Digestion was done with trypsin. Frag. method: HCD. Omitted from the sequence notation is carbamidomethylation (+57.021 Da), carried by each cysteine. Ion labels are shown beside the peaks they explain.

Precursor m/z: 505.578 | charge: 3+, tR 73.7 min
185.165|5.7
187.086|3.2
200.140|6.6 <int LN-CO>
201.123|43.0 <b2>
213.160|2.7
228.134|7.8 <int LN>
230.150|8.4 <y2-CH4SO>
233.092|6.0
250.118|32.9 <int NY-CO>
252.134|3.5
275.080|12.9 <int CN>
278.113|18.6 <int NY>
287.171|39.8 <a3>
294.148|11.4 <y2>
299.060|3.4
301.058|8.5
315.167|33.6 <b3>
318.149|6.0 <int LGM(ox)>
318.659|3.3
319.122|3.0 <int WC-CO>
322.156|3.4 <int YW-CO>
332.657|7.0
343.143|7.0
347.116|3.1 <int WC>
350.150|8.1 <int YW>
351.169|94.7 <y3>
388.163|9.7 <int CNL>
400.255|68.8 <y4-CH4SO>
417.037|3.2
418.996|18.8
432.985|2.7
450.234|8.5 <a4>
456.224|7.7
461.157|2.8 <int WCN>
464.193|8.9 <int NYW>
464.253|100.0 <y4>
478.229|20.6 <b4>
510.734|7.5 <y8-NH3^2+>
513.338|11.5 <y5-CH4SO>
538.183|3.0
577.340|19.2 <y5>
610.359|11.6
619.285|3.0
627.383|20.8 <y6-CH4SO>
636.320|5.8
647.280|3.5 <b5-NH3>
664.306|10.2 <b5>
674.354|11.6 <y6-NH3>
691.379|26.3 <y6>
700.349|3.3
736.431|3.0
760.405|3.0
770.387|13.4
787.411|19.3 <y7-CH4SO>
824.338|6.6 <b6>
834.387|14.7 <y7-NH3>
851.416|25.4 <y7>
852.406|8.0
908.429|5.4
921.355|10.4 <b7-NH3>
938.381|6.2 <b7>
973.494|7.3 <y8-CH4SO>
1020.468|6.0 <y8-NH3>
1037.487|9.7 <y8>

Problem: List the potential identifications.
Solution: SLNYWCNLLGM(ox)K
ID confidence: 99%

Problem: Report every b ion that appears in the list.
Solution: b2, b3, b4, b5, b6 and b7.